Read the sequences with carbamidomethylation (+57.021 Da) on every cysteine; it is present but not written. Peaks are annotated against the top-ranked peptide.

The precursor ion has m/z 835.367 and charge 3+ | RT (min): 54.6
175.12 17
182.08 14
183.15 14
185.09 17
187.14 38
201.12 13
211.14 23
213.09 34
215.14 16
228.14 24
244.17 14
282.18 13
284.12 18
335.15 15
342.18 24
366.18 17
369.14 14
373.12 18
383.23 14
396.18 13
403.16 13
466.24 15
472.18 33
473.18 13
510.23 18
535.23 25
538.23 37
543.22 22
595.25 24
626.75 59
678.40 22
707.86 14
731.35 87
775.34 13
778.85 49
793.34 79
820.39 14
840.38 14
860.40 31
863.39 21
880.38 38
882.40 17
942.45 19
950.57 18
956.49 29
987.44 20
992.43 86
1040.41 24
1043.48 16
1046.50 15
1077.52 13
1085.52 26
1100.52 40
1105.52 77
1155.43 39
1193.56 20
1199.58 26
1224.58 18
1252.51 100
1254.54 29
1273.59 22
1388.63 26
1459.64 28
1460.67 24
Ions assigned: 992.43 (b9); 793.34 (y7); 1105.52 (b10); 626.75 (y11²⁺); 1155.43 (y10); 880.38 (y8); 538.23 (b5); 595.25 (y5); 1040.41 (y9); 863.39 (b8); 510.23 (a5); 373.12 (PDC internal); 366.18 (LDH internal); 1077.52 (a10); 775.34 (y7-H2O)
First choice: GDLDHPDLELFPDCSPTSNSCK - 0.90
Modified residues: only the fixed ones
Formula: C104H158N28O40S2
Share of listed intensity explained: 32%
Observed mass: 2503.079 Da

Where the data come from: The digesting enzyme was trypsin. Spectra were acquired by HCD fragmentation.